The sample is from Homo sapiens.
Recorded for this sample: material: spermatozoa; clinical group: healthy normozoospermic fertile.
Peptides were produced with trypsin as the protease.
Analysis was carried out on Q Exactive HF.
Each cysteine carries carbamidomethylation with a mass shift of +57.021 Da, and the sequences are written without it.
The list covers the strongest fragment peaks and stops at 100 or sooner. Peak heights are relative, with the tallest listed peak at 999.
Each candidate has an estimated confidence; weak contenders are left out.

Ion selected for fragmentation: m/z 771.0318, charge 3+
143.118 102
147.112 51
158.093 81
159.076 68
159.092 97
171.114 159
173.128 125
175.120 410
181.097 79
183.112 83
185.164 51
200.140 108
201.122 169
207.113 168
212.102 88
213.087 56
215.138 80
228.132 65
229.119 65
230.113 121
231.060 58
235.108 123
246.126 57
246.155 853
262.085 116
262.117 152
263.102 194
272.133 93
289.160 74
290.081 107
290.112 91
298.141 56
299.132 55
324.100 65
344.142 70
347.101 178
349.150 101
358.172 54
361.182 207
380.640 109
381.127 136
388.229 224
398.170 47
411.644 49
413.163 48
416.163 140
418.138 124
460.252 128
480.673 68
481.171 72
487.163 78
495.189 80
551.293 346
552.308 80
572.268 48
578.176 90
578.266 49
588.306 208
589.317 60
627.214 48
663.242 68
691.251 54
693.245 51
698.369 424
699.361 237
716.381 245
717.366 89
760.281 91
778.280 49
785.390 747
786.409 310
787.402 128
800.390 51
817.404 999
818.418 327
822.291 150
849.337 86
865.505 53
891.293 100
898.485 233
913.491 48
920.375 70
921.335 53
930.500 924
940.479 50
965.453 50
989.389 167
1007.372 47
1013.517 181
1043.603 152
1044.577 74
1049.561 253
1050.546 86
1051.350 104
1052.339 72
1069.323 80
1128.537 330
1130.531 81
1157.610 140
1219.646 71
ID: CEGACISAASFNIITQQVDAR
Conf.: near certain, 99%
PTMs: only the fixed ones
Monoisotopic mass: 2310.0733 Da
Precursor mass error: +0.1 ppm
Organism: Homo sapiens
Precursor neutral mass: 2310.074 Da
Residues the ladder does not order: C1-E2
Fragment ions:
817.404: y7
930.500: y8
246.155: y2
698.369: y6-H2O
175.120: y1
716.381: y6
588.306: y5
361.182: y3
347.101: b3
201.122: int. IS
207.113: int. SF-CO
989.389: b10-H2O
262.117: int. FN
1043.603: y9
1157.610: y10
460.252: y4
173.128: int. IS-CO
418.138: b4
235.108: int. SF
230.113: int. TQ
262.085: a2
200.140: int. NI-CO
290.081: b2
349.150: int. SFN
760.281: b7-H2O
578.176: b5
212.102: int. TQ-H2O
849.337: b8
183.112: int. IS-H2O
158.093: y1-NH3
215.138: int. IT
181.097: y3 2+
920.375: b9
159.076: int. SA
228.132: int. NI
358.172: int. TQQ
691.251: b6
800.390: y7-NH3
778.280: b7
913.491: y8-NH3
1007.372: b10